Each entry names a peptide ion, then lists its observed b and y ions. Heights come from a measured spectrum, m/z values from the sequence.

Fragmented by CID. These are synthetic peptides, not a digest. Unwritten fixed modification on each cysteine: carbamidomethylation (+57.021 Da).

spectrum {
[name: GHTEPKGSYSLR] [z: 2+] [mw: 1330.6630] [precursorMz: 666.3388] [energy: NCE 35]
| mz | norm. int. | label |
| ----- | ----- | ----- |
| 195.088 | 98 | b2 |
| 288.203 | 9 | y2 |
| 296.135 | 111 | b3 |
| 354.177 | 2 | b7^2 |
| 375.235 | 14 | y3 |
| 405.727 | 8 | y7^2 |
| 425.178 | 172 | b4 |
| 454.253 | 71 | y8^2 |
| 479.225 | 3 | b9^2 |
| 522.231 | 18 | b5 |
| 522.741 | 18 | b10^2 |
| 538.298 | 47 | y4 |
| 569.299 | 227 | y10^2 |
| 579.283 | 16 | b11^2 |
| 625.330 | 82 | y5 |
| 637.828 | 89 | y11^2 |
| 650.326 | 83 | b6 |
| 682.352 | 137 | y6 |
| 707.347 | 2 | b7 |
| 794.379 | 16 | b8 |
| 810.447 | 29 | y7 |
| 907.500 | 1000 | y8 |
| 957.442 | 13 | b9 |
| 1036.542 | 297 | y9 |
| 1044.474 | 12 | b10 |
| 1137.590 | 210 | y10 |
| 1157.559 | 43 | b11 |
}

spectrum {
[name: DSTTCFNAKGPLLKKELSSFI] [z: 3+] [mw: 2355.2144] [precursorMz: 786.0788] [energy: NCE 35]
| mz | norm. int. | label |
| ----- | ----- | ----- |
| 279.170 | 93 | y2 |
| 304.114 | 18 | b3 |
| 366.202 | 21 | y3 |
| 405.162 | 22 | b4 |
| 412.232 | 27 | y7^2 |
| 453.234 | 450 | y4 |
| 476.279 | 28 | y8^2 |
| 513.221 | 40 | b9^2 |
| 565.192 | 51 | b5 |
| 566.318 | 59 | y5 |
| 589.363 | 47 | y10^2 |
| 590.259 | 37 | b11^2 |
| 646.801 | 90 | b12^2 |
| 666.400 | 327 | y12^2 |
| 695.361 | 131 | y6 |
| 703.343 | 122 | b13^2 |
| 730.448 | 432 | y13^2 |
| 765.966 | 340 | y14^2 |
| 767.390 | 753 | b14^2 |
| 822.988 | 200 | y15^2 |
| 823.456 | 258 | y7 |
| 826.304 | 78 | b7 |
| 831.438 | 356 | b15^2 |
| 895.959 | 69 | b16^2 |
| 896.522 | 830 | y16^2 |
| 897.341 | 125 | b8 |
| 951.551 | 151 | y8 |
| 952.501 | 317 | b17^2 |
| 976.537 | 904 | y17^2 |
| 996.017 | 237 | b18^2 |
| 1025.436 | 68 | b9 |
| 1027.061 | 1000 | y18^2 |
| 1039.533 | 301 | b19^2 |
| 1064.635 | 131 | y9 |
| 1077.585 | 356 | y19^2 |
| 1082.457 | 106 | b10 |
| 1113.067 | 243 | b20^2 |
| 1177.719 | 29 | y10 |
| 1179.510 | 13 | b11 |
| 1274.772 | 27 | y11 |
| 1292.594 | 46 | b12 |
| 1331.793 | 57 | y12 |
| 1405.678 | 28 | b13 |
| 1459.888 | 9 | y13 |
| 1530.925 | 7 | y14 |
| 1533.773 | 8 | b14 |
| 1661.868 | 3 | b15 |
}

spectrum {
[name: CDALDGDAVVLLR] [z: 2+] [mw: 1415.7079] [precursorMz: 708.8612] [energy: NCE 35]
| mz | norm. int. | label |
| ----- | ----- | ----- |
| 276.065 | 114 | b2 |
| 288.203 | 129 | y2 |
| 347.102 | 544 | b3 |
| 393.248 | 30 | y7^2 |
| 401.287 | 423 | y3 |
| 460.186 | 233 | b4 |
| 479.272 | 38 | y9^2 |
| 500.355 | 333 | y4 |
| 571.332 | 63 | y11^2 |
| 575.213 | 385 | b5 |
| 599.424 | 377 | y5 |
| 632.234 | 119 | b6 |
| 670.461 | 347 | y6 |
| 747.261 | 158 | b7 |
| 785.488 | 147 | y7 |
| 818.299 | 134 | b8 |
| 842.509 | 609 | y8 |
| 917.367 | 194 | b9 |
| 957.536 | 1000 | y9 |
| 1016.435 | 252 | b10 |
| 1070.620 | 318 | y10 |
| 1129.519 | 104 | b11 |
| 1141.658 | 280 | y11 |
| 1242.604 | 129 | b12 |
| 1256.684 | 7 | y12 |
}

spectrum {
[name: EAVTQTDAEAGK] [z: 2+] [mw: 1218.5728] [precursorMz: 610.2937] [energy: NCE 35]
| mz | norm. int. | label |
| ----- | ----- | ----- |
| 201.087 | 97 | b2 |
| 204.134 | 77 | y2 |
| 275.171 | 148 | y3 |
| 300.155 | 116 | b3 |
| 346.167 | 1 | y7^2 |
| 401.203 | 80 | b4 |
| 404.214 | 98 | y4 |
| 410.196 | 38 | y8^2 |
| 460.720 | 488 | y9^2 |
| 475.251 | 111 | y5 |
| 510.254 | 240 | y10^2 |
| 529.262 | 83 | b5 |
| 545.772 | 22 | y11^2 |
| 590.278 | 248 | y6 |
| 630.309 | 25 | b6 |
| 691.326 | 1000 | y7 |
| 745.336 | 27 | b7 |
| 816.373 | 21 | b8 |
| 819.384 | 433 | y8 |
| 920.432 | 751 | y9 |
| 945.416 | 48 | b9 |
| 1016.453 | 53 | b10 |
| 1019.500 | 130 | y10 |
| 1073.475 | 14 | b11 |
| 1090.537 | 3 | y11 |
}

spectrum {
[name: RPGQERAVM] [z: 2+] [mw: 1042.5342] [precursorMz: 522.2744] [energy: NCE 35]
| mz | norm. int. | label |
| ----- | ----- | ----- |
| 150.058 | 41 | y1 |
| 220.124 | 13 | b4^2 |
| 249.127 | 72 | y2 |
| 254.161 | 779 | b2 |
| 284.646 | 17 | b5^2 |
| 303.157 | 3 | y5^2 |
| 311.183 | 25 | b3 |
| 320.164 | 29 | y3 |
| 362.696 | 785 | b6^2 |
| 367.187 | 34 | y6^2 |
| 395.697 | 19 | y7^2 |
| 398.215 | 641 | b7^2 |
| 439.241 | 710 | b4 |
| 444.224 | 312 | y8^2 |
| 447.749 | 1000 | b8^2 |
| 476.265 | 516 | y4 |
| 568.284 | 433 | b5 |
| 605.308 | 57 | y5 |
| 724.385 | 18 | b6 |
| 733.366 | 81 | y6 |
| 790.388 | 901 | y7 |
| 795.422 | 11 | b7 |
| 887.440 | 851 | y8 |
| 894.490 | 22 | b8 |
}

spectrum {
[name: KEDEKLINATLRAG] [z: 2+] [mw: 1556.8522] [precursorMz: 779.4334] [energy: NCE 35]
| mz | norm. int. | label |
| ----- | ----- | ----- |
| 258.145 | 39 | b2 |
| 303.178 | 61 | y3 |
| 373.172 | 195 | b3 |
| 408.240 | 1 | y8^2 |
| 416.262 | 59 | y4 |
| 502.214 | 112 | b4 |
| 517.309 | 208 | y5 |
| 521.282 | 11 | b9^2 |
| 528.830 | 65 | y10^2 |
| 588.346 | 241 | y6 |
| 593.351 | 103 | y11^2 |
| 628.348 | 15 | b11^2 |
| 630.309 | 375 | b5 |
| 650.865 | 219 | y12^2 |
| 702.389 | 982 | y7 |
| 706.399 | 571 | b12^2 |
| 715.386 | 461 | y13^2 |
| 741.917 | 277 | b13^2 |
| 743.393 | 263 | b6 |
| 815.473 | 1000 | y8 |
| 856.477 | 317 | b7 |
| 928.557 | 999 | y9 |
| 970.520 | 106 | b8 |
| 1041.557 | 115 | b9 |
| 1056.652 | 453 | y10 |
| 1142.605 | 51 | b10 |
| 1185.695 | 434 | y11 |
| 1255.689 | 64 | b11 |
| 1300.722 | 201 | y12 |
| 1411.790 | 14 | b12 |
| 1429.765 | 64 | y13 |
}